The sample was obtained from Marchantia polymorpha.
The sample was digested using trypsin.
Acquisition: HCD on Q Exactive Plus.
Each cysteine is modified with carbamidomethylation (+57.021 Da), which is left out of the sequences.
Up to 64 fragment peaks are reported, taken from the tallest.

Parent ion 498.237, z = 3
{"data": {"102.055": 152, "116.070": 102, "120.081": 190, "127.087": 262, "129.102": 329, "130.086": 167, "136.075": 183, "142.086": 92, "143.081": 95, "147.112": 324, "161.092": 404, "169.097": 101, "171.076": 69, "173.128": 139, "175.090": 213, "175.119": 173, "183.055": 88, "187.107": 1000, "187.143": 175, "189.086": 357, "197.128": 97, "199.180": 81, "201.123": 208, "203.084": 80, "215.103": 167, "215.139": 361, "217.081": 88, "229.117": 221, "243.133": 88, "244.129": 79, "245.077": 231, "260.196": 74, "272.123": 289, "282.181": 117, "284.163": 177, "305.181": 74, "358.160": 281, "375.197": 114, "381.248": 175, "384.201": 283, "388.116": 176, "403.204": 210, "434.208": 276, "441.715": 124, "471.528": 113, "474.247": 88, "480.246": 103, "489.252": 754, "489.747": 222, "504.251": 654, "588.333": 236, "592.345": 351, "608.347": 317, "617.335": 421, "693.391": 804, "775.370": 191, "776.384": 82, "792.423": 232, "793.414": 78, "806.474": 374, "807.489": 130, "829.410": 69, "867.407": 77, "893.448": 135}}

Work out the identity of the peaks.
{"175.12": "y1", "403.20": "y3", "504.25": "y4", "617.34": "y5", "229.12": "b2", "358.16": "b3", "829.41": "y7-CH4SO", "201.12": "a2", "102.06": "immonium E"}

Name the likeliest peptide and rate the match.
IDEIEEM[Oxidation]LTNNR
Match probability: 0.99

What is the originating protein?
NADH dehydrogenase [ubiquinone] iron-sulfur protein 2 (AXG93_3036s1170, A0A176W783), residues 260 to 271.

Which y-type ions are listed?
y1, y3, y4 and y5.